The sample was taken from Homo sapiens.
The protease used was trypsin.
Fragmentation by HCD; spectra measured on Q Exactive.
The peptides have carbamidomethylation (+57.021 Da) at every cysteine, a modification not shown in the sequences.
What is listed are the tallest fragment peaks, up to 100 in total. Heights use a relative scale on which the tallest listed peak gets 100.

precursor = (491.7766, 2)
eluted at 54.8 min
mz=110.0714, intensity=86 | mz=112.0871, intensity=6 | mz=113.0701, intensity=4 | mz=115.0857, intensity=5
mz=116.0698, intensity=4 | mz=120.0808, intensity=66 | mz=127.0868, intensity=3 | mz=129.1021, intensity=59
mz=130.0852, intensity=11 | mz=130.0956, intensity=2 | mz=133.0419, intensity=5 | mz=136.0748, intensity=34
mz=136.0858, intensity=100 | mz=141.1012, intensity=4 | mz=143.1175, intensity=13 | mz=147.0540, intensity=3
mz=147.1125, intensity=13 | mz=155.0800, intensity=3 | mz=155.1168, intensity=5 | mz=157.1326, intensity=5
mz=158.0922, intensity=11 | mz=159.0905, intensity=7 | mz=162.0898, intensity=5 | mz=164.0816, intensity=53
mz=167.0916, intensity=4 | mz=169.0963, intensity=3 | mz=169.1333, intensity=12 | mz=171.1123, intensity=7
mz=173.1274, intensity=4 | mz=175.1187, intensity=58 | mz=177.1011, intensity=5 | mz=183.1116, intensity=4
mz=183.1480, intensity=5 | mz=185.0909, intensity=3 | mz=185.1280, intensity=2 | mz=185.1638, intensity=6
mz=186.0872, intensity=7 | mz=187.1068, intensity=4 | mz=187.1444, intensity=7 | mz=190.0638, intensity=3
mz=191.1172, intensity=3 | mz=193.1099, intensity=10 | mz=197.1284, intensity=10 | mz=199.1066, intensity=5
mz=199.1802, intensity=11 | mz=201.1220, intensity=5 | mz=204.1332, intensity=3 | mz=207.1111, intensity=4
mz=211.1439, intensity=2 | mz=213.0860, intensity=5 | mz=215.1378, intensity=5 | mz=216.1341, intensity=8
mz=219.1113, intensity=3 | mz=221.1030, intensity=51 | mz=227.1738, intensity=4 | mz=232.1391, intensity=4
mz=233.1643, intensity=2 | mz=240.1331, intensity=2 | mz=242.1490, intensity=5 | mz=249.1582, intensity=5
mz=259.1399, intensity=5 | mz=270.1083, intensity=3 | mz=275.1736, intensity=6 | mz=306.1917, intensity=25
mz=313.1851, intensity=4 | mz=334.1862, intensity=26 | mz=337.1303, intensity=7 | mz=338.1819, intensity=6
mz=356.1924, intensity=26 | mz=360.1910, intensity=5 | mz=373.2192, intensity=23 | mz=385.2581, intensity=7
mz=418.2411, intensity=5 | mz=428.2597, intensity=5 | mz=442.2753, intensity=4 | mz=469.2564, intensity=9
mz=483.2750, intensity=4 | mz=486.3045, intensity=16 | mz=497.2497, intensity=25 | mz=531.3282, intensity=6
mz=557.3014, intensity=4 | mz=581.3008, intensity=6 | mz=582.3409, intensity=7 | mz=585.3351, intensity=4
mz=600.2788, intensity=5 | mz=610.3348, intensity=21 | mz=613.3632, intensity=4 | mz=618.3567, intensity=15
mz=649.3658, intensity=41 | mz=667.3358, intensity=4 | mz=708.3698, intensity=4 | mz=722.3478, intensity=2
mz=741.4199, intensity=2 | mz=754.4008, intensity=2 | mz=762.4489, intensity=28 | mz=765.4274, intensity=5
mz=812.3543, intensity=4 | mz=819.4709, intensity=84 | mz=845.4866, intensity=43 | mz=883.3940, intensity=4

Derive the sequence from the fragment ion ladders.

The precursor ion (m/z 491.7766, charge 2+) has a neutral mass of 981.539 Da.

Here is the y series, read from the C-terminus and starting from water plus a proton (19.018):
y1 175.1187: +156.1009 = R
y3 373.2192: +198.1005 = a gap that fits P + T (order open)
y4 486.3045: +113.0853 = L/I
y5 649.3658: +163.0613 = Y
y6 762.4489: +113.0831 = L/I
y7 819.4709: +57.0220 = G
Taking the last y ion from MH+ leaves 163.08 = a mass that would fit Y

b ions read from the N-terminal end; the starting point is a proton (1.007):
b1 164.0816: +163.0743 = a mass that would fit Y
b2 221.1030: +57.0214 = G
b3 334.1862: +113.0832 = L/I
b4 497.2497: +163.0635 = Y
b5 610.3348: +113.0851 = L/I
The whole peptide (MH+ - H2O) lies 354.20 above the last b ion, matching an open gap

What the steps support is <gap 163.0743>GLYL<gap 198.1005>R; they leave the rest open. Leu and Ile weigh the same, so both are written L.

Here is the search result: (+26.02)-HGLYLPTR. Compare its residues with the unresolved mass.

(+26.02)-H accounts for the 163.0743 gap (calc. 163.075).
PT accounts for the 198.1005 gap (calc. 198.100).
The whole peptide comes to 981.540 Da, against 981.539 measured.

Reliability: 0.90
Peak annotations: 110.0714: imm H | 112.0871: imm R-NH3 | 136.0748: imm Y | 136.0858: a1 | 143.1175: int. GL-CO | 158.0922: y1-NH3 | 164.0816: b1 | 171.1123: int. GL | 175.1187: y1 | 183.1480: int. LP-CO | 193.1099: a2 | 199.1066: int. PT | 211.1439: int. LP | 221.1030: b2 | 259.1399: y2-NH3 | 306.1917: a3 | 334.1862: b3 | 356.1924: y3-NH3 | 373.2192: y3 | 469.2564: a4 | 486.3045: y4 | 497.2497: b4 | 582.3409: a5 | 610.3348: b5 | 649.3658: y5 | 762.4489: y6 | 819.4709: y7